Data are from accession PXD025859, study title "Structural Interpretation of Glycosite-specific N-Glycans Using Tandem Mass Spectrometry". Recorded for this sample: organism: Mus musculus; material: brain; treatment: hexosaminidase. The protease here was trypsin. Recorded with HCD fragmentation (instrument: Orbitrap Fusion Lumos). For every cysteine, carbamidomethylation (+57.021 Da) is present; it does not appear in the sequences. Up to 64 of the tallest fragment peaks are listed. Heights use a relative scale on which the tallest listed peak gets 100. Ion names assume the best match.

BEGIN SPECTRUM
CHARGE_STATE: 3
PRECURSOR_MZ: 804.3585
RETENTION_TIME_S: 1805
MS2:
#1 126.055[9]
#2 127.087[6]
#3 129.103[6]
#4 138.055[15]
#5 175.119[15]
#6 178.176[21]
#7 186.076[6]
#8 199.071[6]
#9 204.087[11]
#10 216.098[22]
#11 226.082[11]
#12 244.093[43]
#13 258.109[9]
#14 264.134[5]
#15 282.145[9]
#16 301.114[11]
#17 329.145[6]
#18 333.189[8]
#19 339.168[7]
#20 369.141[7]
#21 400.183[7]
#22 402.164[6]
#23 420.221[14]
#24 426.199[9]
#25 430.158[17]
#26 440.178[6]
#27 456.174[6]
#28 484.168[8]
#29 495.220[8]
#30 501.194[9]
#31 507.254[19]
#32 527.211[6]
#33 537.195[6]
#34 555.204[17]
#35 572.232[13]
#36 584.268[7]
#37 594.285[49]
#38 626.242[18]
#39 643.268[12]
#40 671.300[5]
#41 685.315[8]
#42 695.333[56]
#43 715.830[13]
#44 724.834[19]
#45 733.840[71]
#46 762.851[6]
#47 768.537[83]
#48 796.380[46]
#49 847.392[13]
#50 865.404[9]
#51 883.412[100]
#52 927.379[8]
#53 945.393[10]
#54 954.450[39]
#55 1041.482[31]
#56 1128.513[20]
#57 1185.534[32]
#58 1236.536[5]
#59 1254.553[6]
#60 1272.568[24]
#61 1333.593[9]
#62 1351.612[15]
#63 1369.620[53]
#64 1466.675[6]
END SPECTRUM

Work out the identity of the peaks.
y1	175.119
y3	333.189
y4	420.221
y5	507.254
y6	594.285
y7	695.333
y8	796.380
y9	883.412
y10	954.450
y11	1041.482
y12	1128.513
y13	1185.534
y14	1272.568
y15	1369.620
y15 2+	685.315
y16	1466.675
y16 2+	733.840
b2	244.093
b3	301.114
b4	430.158
b5	501.194
b6	572.232
b7	643.268
b11	945.393
y7-H2O 2+	339.168
y9-H2O	865.404
y13-H2O 2+	584.268
y14-H2O	1254.553
y15-H2O	1351.612
y16-H2O 2+	724.834
b2-H2O	226.082
b5-NH3	484.168
b6-NH3	555.204
b7-NH3	626.242
b11-H2O	927.379
a2	216.098
a4	402.164
int. GEA	258.109
int. PPS-H2O	264.134
int. PPS	282.145
int. GEAA	329.145
int. PPSGS	426.199

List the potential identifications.
#1 NEGEAAASTGGPPSGSSASTTSSSSAR (prob. 99%)

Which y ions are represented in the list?
y1, y3, y4, y5, y6, y7, y8, y9, y10, y11, y12, y13, y14, y15 and y16.

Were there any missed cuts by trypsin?
No.